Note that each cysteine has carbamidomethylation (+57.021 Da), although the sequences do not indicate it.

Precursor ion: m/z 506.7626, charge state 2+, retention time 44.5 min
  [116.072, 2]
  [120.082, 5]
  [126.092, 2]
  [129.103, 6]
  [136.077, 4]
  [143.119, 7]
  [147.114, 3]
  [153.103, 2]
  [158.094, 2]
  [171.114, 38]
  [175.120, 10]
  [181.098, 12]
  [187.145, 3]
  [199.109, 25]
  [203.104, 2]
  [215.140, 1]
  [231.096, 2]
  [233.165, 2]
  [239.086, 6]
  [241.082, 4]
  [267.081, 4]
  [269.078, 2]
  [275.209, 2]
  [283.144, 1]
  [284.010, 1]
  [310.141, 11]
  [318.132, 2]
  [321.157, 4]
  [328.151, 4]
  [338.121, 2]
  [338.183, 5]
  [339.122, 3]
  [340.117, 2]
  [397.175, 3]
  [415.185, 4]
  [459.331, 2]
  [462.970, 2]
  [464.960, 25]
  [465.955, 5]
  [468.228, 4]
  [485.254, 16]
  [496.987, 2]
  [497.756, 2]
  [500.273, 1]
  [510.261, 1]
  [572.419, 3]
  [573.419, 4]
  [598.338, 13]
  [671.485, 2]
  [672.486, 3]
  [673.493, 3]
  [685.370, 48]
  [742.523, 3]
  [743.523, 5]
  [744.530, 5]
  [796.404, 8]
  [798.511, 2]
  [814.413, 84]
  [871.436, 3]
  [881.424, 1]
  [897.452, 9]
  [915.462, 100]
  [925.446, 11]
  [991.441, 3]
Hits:
1. PTESLFYR (99%)
Modified residues: none; Chemical formula: C47H69N11O14; Monoisotopic mass: 1011.5025 Da; Precursor error: +8.0 ppm; Cleavages seen: 7 of 7; Protein match: Probable methyltransferase-like protein 25 (METTL25, Q8N6Q8); Location: 470-477; Order not shown by the fragments: none
Labelled peaks: 120.082 imm(F) | 136.077 imm(Y) | 158.094 y1-NH3 | 171.114 a2 | 175.120 y1 | 181.098 b2-H2O | 199.109 b2 | 310.141 b3-H2O | 318.132 int(TES) | 321.157 y2-NH3 | 328.151 b3 | 338.183 y2 | 397.175 b4-H2O | 415.185 b4 | 468.228 y3-NH3 | 485.254 y3 | 497.756 precursor-H2O^2 | 510.261 b5-H2O | 598.338 y4 | 685.370 y5 | 796.404 y6-H2O | 814.413 y6 | 897.452 y7-H2O | 915.462 y7

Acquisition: Organism(s): Homo sapiens. Fragmentation: HCD.